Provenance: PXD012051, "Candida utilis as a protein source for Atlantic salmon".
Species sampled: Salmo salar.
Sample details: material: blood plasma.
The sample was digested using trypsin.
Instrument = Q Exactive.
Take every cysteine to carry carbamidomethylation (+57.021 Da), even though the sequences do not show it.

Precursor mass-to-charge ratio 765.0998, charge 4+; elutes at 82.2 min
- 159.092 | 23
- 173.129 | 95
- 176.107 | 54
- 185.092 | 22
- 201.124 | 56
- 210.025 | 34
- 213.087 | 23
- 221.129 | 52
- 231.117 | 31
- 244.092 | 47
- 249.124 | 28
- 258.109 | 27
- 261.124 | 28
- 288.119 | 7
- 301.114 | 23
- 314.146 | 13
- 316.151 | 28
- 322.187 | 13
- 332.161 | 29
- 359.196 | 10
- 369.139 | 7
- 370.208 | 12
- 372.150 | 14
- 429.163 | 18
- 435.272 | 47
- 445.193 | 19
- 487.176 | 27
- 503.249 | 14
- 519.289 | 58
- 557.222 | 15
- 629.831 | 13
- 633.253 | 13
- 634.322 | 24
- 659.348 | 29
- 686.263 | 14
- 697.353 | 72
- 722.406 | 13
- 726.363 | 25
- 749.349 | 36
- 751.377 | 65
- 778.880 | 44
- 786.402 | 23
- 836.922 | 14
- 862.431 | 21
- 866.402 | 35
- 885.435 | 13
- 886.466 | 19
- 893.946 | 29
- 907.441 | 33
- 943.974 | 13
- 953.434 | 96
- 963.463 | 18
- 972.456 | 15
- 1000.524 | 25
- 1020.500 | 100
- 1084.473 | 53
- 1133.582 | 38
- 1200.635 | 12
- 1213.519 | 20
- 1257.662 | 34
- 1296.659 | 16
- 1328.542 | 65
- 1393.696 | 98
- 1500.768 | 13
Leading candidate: DQGADPDTDQEVNTAGWGSLNNLGSRPDK
Confidence: very strong
Other contenders: nothing close
Modified residues: none
Formula: C125H193N39O51
Error: -0.2 ppm
Backbone bonds with an ion: 14 of 28
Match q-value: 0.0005
Protein's organism: Salmo salar
Stretches of unproven order: D1-Q2, P6-V12, G16-W17, S19-L20, N22-L23, G24-R26, P27-K29
Annotation:
- 159.092 | 23 [immonium W]
- 173.129 | 95 [n/a]
- 176.107 | 54 [n/a]
- 185.092 | 22 [n/a]
- 201.124 | 56 [n/a]
- 210.025 | 34 [n/a]
- 213.087 | 23 [n/a]
- 221.129 | 52 [n/a]
- 231.117 | 31 [n/a]
- 244.092 | 47 [b2]
- 249.124 | 28 [n/a]
- 258.109 | 27 [n/a]
- 261.124 | 28 [n/a]
- 288.119 | 7 [n/a]
- 301.114 | 23 [b3]
- 314.146 | 13 [n/a]
- 316.151 | 28 [n/a]
- 322.187 | 13 [n/a]
- 332.161 | 29 [n/a]
- 359.196 | 10 [y3]
- 369.139 | 7 [n/a]
- 370.208 | 12 [n/a]
- 372.150 | 14 [b4]
- 429.163 | 18 [n/a]
- 435.272 | 47 [n/a]
- 445.193 | 19 [n/a]
- 487.176 | 27 [b5]
- 503.249 | 14 [n/a]
- 519.289 | 58 [n/a]
- 557.222 | 15 [n/a]
- 629.831 | 13 [n/a]
- 633.253 | 13 [n/a]
- 634.322 | 24 [n/a]
- 659.348 | 29 [y6]
- 686.263 | 14 [n/a]
- 697.353 | 72 [n/a]
- 722.406 | 13 [n/a]
- 726.363 | 25 [n/a]
- 749.349 | 36 [n/a]
- 751.377 | 65 [n/a]
- 778.880 | 44 [n/a]
- 786.402 | 23 [y15²⁺]
- 836.922 | 14 [y16²⁺]
- 862.431 | 21 [n/a]
- 866.402 | 35 [n/a]
- 885.435 | 13 [y17-NH3²⁺]
- 886.466 | 19 [y8]
- 893.946 | 29 [y17²⁺]
- 907.441 | 33 [n/a]
- 943.974 | 13 [n/a]
- 953.434 | 96 [n/a]
- 963.463 | 18 [n/a]
- 972.456 | 15 [n/a]
- 1000.524 | 25 [y9]
- 1020.500 | 100 [n/a]
- 1084.473 | 53 [n/a]
- 1133.582 | 38 [n/a]
- 1200.635 | 12 [y11]
- 1213.519 | 20 [n/a]
- 1257.662 | 34 [y12]
- 1296.659 | 16 [n/a]
- 1328.542 | 65 [n/a]
- 1393.696 | 98 [n/a]
- 1500.768 | 13 [y14]